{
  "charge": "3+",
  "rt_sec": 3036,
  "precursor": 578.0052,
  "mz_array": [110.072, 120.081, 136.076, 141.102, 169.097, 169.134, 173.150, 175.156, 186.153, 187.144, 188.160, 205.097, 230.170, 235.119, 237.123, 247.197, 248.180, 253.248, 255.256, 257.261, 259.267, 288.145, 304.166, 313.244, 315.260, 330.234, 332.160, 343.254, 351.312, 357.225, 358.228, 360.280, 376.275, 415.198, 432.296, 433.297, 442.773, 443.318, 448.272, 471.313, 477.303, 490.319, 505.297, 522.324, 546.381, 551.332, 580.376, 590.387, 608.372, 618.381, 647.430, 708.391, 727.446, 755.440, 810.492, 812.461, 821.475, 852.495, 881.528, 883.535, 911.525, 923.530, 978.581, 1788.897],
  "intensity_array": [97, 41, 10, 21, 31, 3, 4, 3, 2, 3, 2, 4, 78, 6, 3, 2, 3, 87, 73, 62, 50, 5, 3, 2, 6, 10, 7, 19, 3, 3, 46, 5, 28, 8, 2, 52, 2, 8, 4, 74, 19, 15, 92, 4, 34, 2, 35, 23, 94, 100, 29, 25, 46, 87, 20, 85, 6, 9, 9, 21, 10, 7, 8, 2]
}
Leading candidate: (tmt)-LQHFGVIMSNK(tmt) [0.99]
Error: +1.7 ppm | Matched intensity: 47% | Taxon: Pisum sativum | Measured neutral mass: 1730.994 Da | Residues whose order the peaks leave open: M8-S9
Assigned peaks: 110.072 is Imm-H | 120.081 is Imm-F | 230.170 is cleaved tag | 304.166 is int. FGV | 315.260 is a1 | 343.254 is b1 | 376.275 is y1 | 443.318 is a2 | 471.313 is b2 | 490.319 is y2 | 580.376 is a3 | 608.372 is b3 | 708.391 is y4 | 727.446 is a4 | 755.440 is b4 | 812.461 is b5 | 821.475 is y5 | 883.535 is a6 | 911.525 is b6
Likely co-fragmented peptide: (tmt)-QFLHPAYTLGK(tmt), charge 3, m/z 578.34; its peaks: 433.297 is y2 | 505.297 is b2 | 546.381 is y3 | 618.381 is b3 | 647.430 is y4 | 810.492 is y5 | 852.495 is b5 | 881.528 is y6 | 923.530 is b6 | 978.581 is y7

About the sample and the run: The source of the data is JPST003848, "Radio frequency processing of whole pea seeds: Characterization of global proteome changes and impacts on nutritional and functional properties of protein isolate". The sample was prepared from Lathyrus oleraceus subsp. oleraceus. Yellow pea seeds were treated with radio frequency processing and the protein isolate was analysed by TMT-labelled global proteomics. Runs are fractions of two TMT plexes; the mixed conditions are labelled within each run. Experimental condition: material: seed protein isolate. Protease: trypsin. These spectra were measured on Q Exactive.